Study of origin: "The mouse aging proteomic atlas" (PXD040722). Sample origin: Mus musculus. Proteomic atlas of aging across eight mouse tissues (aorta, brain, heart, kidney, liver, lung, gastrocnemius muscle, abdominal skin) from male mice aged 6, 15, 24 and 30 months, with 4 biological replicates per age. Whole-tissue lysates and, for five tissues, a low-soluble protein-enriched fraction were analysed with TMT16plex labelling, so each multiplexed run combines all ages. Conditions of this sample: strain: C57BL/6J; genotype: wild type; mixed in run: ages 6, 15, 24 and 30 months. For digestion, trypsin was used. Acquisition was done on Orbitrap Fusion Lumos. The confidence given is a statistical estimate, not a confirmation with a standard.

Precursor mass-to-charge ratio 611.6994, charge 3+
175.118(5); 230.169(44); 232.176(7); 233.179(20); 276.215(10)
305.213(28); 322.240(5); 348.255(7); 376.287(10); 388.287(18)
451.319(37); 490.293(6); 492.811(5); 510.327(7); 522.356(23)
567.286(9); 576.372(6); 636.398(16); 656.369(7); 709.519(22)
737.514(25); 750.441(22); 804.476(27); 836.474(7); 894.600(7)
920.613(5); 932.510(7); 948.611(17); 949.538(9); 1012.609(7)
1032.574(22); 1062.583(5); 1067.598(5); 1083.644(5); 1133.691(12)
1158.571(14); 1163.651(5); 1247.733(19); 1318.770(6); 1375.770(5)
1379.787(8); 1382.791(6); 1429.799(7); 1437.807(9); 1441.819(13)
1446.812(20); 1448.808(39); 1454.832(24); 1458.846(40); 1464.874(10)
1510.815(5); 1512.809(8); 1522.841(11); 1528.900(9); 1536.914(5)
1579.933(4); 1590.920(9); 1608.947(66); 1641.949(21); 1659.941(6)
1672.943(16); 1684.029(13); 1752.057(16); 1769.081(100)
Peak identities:
| m/z | ion |
|---|---|
| 451.32 | y1 |
| 522.36 | y2 |
| 636.40 | y3 |
| 750.44 | y4 |
| 949.54 | y6 |
| 737.51 | b1 |
| 1012.61 | b3 |
| 1083.64 | b4 |
| 656.37 | b6^2+ |
| 932.51 | y6-NH3 |
| 1032.57 | y7-CH4SO |
| 948.61 | b3-CH4SO |
| 1133.69 | b5-CH4SO |
| 1247.73 | b6-CH4SO |
| 1318.77 | b7-CH4SO |
| 709.52 | a1 |
| 305.21 | cleaved tag |
Rank 1: [TMTpro]-K[TMTpro]M[Oxidation]QANNAK[TMTpro]
Assignment confidence: 99%
Modified residues: a TMTpro tag on the N-terminus, a TMTpro tag on K1, oxidation on M2 and a TMTpro tag on K8
Theoretical neutral mass: 1832.0760 Da
Precursor error: +0.2 ppm
Intensity explained: 29%
Bond coverage: 7 of 7
Protein match: Large ribosomal subunit protein eL29 (Rpl29, P47915)
Taxon: Mus musculus
Order not fixed by the main ion series: none